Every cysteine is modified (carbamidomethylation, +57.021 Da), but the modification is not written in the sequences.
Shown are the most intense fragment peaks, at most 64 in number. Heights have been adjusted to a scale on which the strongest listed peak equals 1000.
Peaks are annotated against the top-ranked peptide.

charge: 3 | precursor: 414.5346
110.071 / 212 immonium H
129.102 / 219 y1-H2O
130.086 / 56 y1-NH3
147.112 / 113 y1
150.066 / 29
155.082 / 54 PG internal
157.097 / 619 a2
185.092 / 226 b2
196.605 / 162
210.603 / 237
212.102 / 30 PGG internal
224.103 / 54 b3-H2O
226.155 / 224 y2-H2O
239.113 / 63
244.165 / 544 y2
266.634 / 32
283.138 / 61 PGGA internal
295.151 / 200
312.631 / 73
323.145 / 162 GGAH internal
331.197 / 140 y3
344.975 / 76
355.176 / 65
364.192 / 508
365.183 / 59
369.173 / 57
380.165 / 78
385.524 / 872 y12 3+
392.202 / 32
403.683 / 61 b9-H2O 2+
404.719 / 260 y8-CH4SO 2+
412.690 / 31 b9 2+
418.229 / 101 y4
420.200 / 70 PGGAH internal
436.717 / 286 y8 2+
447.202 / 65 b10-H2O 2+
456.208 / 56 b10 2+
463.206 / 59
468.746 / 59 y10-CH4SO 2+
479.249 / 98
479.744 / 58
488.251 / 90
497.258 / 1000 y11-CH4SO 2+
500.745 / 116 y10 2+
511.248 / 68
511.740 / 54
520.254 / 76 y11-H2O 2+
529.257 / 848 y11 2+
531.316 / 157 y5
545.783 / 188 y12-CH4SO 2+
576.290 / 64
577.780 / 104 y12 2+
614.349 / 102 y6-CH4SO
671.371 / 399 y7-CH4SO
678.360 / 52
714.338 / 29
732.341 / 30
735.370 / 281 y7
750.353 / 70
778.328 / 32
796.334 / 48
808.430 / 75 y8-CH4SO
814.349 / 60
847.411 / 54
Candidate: SPGGAHGM(+15.99)LSSPK - confident
Modifications: oxidation on M8
Elemental formula: C51H84N16O18S
Mass error: -4.1 ppm
Bond coverage: 10 of 12
From protein: AT-rich interactive domain-containing protein 3A (ARID3A, Q99856)
Species: Homo sapiens
Precursor neutral mass: 1240.582 Da

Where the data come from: Sample species: Homo sapiens. Ions fragmented via HCD.